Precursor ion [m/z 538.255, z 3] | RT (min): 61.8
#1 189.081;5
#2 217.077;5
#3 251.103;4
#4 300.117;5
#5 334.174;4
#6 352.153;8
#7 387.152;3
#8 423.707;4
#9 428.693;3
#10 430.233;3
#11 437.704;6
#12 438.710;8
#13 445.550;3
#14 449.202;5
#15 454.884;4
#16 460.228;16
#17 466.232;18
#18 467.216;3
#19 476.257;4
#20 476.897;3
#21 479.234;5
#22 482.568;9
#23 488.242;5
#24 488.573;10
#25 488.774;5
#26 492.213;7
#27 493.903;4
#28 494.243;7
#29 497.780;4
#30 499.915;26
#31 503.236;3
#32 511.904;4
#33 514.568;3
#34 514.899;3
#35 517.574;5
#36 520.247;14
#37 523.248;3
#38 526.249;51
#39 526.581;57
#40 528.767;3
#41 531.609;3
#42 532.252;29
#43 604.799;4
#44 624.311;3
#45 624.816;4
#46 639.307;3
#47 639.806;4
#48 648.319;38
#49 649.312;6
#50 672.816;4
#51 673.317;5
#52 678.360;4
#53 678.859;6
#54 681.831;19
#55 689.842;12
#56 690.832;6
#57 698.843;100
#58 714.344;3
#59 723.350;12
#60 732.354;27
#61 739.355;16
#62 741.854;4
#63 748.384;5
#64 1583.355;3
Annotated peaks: 251.103 (y2); 739.355 (y6); 438.710 (y7++); 467.216 (y8++); 604.799 (y10++); 648.319 (y11++); 698.843 (y12++); 466.232 (y12+++); 499.915 (y13+++); 437.704 (b8++); 681.831 (b12++); 732.354 (b13++); 639.307 (y11-H2O++); 639.806 (y11-NH3++); 689.842 (y12-H2O++); 300.117 (b3-H2O); 387.152 (b4-H2O); 673.317 (b12-NH3++); 723.350 (b13-H2O++); 532.252 (precursor-H2O+++)
Possible sequences:
1. DTTSKFGHGRFQTM: 99%
Modifications: none
Formula: C69H105N21O22S
Theoretical neutral mass: 1611.7464 Da
Bond coverage: 9 of 13
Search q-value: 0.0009
Protein match: Large ribosomal subunit protein uL3 (RPL3, P39023)
Protein's organism: Homo sapiens
Observed mass: 1611.743 Da

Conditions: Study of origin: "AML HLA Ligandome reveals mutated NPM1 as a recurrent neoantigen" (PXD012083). Source organism: Homo sapiens. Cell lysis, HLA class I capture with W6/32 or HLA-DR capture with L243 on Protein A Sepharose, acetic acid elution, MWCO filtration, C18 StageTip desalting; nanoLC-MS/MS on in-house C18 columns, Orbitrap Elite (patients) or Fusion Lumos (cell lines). The sample: material: peripheral blood mononuclear cells; clinical group: acute myeloid leukemia; extract: HLA-bound peptides (immunoprecipitation). No protease was added before measurement. Peptides were fragmented with CID.